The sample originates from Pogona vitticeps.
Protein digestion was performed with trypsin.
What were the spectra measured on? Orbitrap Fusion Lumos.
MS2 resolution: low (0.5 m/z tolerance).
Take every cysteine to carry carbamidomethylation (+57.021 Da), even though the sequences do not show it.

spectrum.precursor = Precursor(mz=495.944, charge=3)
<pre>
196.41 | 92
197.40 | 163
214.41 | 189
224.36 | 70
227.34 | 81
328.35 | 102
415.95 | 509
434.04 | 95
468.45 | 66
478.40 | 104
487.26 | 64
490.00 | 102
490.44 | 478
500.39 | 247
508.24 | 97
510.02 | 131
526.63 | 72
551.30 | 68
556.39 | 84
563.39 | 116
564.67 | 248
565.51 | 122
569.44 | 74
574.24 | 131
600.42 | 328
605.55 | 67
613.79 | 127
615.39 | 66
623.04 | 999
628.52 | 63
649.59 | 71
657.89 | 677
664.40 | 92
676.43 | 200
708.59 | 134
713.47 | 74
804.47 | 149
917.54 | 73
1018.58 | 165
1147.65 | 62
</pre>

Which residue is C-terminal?
K = lysine.

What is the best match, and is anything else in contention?
QIPETLKIETGEK
How sure: very high, 99%
Runners-up: none

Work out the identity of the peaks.
y4+ at 434.04, y5+ at 563.39, y6+ at 676.43, y7+ at 804.47, y8+ at 917.54, y9+ at 1018.58, y9++ at 510.02, y10+ at 1147.65, y10++ at 574.24, y11++ at 623.04, y11+++ at 415.95, b4+ at 468.45, b5+ at 569.44, b9++ at 526.63, y11-H2O++ at 613.79, b5-H2O+ at 551.30, b6-H2O+ at 664.40, prec-H2O+++ at 490.00

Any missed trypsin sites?
The enzyme failed to cut after K7, giving a count of 1.

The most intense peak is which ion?
m/z 623.04 is labelled y11++, which refers to the last 11 residues (PETLKIETGEK), charge 2+.

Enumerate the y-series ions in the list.
y4, y5, y6, y7, y8, y9, y10 and y11.

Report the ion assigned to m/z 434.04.
Peak at m/z 434.04, assigned y4+: the last 4 residues (TGEK), charge 1+.